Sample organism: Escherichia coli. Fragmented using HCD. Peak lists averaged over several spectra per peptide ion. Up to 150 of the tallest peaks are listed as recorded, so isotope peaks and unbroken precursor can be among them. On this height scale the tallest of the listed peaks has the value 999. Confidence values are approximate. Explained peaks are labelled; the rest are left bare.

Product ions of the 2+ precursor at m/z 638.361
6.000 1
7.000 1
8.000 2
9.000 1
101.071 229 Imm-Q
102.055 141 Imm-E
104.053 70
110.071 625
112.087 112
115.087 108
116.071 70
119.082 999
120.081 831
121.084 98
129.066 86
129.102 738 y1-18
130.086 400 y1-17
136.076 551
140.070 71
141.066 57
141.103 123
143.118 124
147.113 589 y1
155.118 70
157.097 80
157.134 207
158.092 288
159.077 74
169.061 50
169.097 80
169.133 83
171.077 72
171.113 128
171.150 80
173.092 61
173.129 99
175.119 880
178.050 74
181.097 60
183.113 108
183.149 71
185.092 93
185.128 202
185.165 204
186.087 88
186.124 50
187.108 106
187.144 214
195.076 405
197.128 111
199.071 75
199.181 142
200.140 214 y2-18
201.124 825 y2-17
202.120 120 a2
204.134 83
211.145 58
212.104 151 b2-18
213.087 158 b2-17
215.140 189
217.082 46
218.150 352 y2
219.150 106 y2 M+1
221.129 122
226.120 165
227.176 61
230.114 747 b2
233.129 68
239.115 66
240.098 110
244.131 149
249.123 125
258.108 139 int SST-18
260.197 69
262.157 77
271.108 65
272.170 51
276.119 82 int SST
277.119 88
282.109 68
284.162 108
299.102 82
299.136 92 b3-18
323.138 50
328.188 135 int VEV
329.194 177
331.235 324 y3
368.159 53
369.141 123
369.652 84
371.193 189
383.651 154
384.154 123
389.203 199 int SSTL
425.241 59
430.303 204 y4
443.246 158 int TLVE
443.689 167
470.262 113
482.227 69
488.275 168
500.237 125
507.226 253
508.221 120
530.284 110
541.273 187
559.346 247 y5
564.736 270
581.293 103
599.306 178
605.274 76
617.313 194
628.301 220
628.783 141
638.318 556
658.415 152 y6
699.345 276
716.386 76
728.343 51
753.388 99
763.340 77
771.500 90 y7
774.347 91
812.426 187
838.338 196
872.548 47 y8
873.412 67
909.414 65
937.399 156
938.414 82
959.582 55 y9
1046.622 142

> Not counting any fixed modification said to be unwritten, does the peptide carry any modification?
No modification to report.

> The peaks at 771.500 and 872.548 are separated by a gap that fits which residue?
The separation is 101.048, consistent with threonine (T) at residue mass 101.048.

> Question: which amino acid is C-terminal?
Lysine (K)

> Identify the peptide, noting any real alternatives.
* TQSSTLVEVLAK (confidence 0.99)

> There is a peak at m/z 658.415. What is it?
The m/z 658.415 peak is y6, meaning the last 6 residues (VEVLAK), charge 1+.